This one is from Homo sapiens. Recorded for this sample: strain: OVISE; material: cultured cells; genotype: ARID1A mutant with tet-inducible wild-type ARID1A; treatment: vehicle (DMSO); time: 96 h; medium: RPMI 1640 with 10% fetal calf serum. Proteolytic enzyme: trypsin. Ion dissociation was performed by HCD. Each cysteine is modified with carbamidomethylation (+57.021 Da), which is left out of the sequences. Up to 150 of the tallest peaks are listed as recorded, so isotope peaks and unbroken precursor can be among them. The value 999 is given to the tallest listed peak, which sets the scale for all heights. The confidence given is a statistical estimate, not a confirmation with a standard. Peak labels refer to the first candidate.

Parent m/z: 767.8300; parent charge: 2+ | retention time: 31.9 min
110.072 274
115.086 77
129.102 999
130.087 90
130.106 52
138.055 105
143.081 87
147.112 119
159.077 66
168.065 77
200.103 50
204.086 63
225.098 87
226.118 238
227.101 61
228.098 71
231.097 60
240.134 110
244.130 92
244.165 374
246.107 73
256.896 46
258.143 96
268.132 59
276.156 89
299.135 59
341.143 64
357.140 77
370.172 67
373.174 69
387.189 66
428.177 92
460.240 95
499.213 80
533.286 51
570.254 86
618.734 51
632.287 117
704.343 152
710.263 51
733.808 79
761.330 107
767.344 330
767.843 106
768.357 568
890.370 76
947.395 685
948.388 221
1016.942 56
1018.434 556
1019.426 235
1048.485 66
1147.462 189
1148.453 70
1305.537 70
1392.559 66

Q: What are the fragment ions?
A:
mz,ion
147.112,y(1)+ +K
244.165,y(2)+ +P
460.240,y(4)+ +SE
632.287,y(6)+ +GD
761.330,y(7)+ +E
890.370,y(8)+ +E
947.395,y(9)+ +G
1018.434,y(10)+ +A
1147.462,y(11)+ +E
1305.537,y(13)+ +GT
1392.559,y(14)+ +S
143.081,b(2)+ +AA
129.102,y(1)-H2O+
130.087,y(1)-NH3+
370.172,b(5)-H2O+
499.213,b(6)-H2O+
570.254,b(7)-H2O+
115.086,a(2)+
159.077,internal AS
227.101,internal EP
228.098,internal SGT-H2O
231.097,internal TE
246.107,internal SGT
130.106,y(1)-H2O+ iso1

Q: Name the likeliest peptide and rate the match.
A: AASGTEAGEEGDSEPK
Probability: 99%